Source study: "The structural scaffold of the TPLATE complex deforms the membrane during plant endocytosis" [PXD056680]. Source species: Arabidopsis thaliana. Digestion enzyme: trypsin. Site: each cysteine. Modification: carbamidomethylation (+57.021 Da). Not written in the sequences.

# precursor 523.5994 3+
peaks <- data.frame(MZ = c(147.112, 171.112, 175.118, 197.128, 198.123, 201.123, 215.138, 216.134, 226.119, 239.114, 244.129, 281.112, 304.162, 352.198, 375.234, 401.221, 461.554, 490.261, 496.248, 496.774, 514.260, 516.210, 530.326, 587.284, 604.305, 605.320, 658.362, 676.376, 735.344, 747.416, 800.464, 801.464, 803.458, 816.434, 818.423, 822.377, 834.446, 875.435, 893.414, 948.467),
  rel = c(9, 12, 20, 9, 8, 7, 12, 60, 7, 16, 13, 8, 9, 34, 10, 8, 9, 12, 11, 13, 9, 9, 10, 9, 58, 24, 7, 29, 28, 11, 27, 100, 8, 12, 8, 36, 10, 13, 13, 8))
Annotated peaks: 175.118 (y1), 375.234 (y3), 490.261 (y4), 604.305 (y5), 735.344 (y6), 822.377 (y7), 893.414 (y8), 239.114 (b2), 352.198 (b3), 676.376 (b7), 747.416 (b8), 834.446 (b9), 658.362 (b7-18), 816.434 (b9-18), 197.128 (int. PV), 201.123 (int. IS)
Possible identities:
- THIPVGAASMNDISR | confident
Mods: none
Molecular formula: C65H109N21O22S
Monoisotopic mass: 1567.7777 Da
Matched intensity: 44%
Observed mass: 1567.776 Da
Stretches of unproven order: T1-H2, P4-A7, I13-S14